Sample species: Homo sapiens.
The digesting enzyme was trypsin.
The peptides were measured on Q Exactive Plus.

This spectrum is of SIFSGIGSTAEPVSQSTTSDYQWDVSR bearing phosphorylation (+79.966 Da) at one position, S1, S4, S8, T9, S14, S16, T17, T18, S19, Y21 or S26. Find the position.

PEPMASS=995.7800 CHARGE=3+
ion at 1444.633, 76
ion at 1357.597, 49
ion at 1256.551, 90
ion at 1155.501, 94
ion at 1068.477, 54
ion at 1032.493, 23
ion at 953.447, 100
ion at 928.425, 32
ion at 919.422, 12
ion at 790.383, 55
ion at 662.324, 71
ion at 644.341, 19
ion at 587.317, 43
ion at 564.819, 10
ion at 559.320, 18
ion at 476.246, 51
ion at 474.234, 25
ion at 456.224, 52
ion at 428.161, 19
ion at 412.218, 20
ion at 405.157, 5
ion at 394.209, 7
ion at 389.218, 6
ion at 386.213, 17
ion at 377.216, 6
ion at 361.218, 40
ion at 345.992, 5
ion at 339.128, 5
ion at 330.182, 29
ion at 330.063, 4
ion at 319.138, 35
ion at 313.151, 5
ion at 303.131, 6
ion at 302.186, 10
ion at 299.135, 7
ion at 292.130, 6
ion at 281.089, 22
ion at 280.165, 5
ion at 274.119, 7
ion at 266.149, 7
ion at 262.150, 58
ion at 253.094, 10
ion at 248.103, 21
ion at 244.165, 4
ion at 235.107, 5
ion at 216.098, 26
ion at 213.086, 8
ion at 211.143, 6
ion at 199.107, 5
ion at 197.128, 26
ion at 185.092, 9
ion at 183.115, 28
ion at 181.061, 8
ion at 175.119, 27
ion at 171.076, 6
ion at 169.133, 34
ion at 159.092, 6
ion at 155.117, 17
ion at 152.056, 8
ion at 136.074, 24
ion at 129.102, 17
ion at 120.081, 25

The ion evidence from b2 at 281.089 and b3 at 428.161 matches a modified S1 and not a modification on S4. b2 at 281.089 and b3 at 428.161: consistent with S1, not with S8. The fragment evidence, b2 at 281.089 and b3 at 428.161, agrees with S1 but not with T9. The modification is located at S1, i.e. S(+79.97)IFSGIGSTAEPVSQSTTSDYQWDVSR.

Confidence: 90%
Also possible: SIFS(+79.97)GIGSTAEPVSQSTTSDYQWDVSR - 5%
Annotation, taking the likeliest candidate: 120.081 -> Imm-F; 136.074 -> Imm-Y; 159.092 -> Imm-W; 169.133 -> int. PV-CO; 175.119 -> y1; 183.115 -> b2-H3PO4; 197.128 -> int. PV; 216.098 -> int. SQ; 235.107 -> int. FS; 253.094 -> a2; 262.150 -> y2; 281.089 -> b2; 292.130 -> int. YQ; 303.131 -> int. SQS; 330.182 -> b3-H3PO4; 361.218 -> y3; 412.218 -> int. PVSQ; 428.161 -> b3; 474.234 -> b5-H3PO4; 476.246 -> y4; 587.317 -> b6-H3PO4; 644.341 -> b7-H3PO4; 662.324 -> y5; 790.383 -> y6; 919.422 -> y16-H2O 2+; 928.425 -> y16 2+; 953.447 -> y7; 1032.493 -> b11-H3PO4; 1068.477 -> y8; 1155.501 -> y9; 1256.551 -> y10; 1357.597 -> y11; 1444.633 -> y12